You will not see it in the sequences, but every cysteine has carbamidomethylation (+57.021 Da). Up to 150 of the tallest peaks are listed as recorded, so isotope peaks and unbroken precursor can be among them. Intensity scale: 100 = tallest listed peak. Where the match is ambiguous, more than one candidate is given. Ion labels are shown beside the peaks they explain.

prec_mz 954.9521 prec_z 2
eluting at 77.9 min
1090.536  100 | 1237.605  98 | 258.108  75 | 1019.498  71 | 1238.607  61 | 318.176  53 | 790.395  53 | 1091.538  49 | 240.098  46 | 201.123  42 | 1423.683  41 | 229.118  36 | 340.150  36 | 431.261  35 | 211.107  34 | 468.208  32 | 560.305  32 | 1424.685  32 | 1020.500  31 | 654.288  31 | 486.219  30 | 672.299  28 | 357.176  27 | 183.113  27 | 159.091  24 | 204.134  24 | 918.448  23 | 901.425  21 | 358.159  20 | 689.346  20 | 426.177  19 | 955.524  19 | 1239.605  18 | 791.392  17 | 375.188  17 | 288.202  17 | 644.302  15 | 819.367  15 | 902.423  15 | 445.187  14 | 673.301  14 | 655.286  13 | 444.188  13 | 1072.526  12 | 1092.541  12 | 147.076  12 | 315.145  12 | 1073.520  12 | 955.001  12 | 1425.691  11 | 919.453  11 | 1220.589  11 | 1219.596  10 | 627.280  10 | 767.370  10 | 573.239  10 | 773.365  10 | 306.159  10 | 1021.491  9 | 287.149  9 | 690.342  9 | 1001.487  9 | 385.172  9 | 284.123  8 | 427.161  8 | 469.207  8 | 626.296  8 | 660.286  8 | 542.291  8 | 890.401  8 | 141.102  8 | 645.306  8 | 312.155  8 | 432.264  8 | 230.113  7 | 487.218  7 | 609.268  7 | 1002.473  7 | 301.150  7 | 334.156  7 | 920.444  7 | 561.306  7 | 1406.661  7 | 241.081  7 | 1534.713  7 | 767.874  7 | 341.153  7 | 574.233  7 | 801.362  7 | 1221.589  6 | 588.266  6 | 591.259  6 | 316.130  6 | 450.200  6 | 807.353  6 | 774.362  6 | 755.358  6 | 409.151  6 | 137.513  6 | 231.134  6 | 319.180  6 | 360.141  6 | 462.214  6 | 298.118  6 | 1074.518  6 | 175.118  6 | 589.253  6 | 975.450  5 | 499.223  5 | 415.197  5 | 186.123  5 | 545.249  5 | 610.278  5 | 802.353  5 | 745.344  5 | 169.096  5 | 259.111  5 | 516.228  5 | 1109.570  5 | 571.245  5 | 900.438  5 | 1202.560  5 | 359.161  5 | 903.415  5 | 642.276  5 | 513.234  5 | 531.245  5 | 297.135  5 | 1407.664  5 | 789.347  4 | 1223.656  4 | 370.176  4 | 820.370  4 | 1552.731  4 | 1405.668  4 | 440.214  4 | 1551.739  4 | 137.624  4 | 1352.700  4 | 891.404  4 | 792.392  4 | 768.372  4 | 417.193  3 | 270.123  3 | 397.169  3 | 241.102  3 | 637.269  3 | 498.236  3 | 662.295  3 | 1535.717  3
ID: no reliable match

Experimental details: The origin of the sample is Homo sapiens. The digestion used trypsin. The fragmentation method was HCD, and the measurements were made on Q Exactive.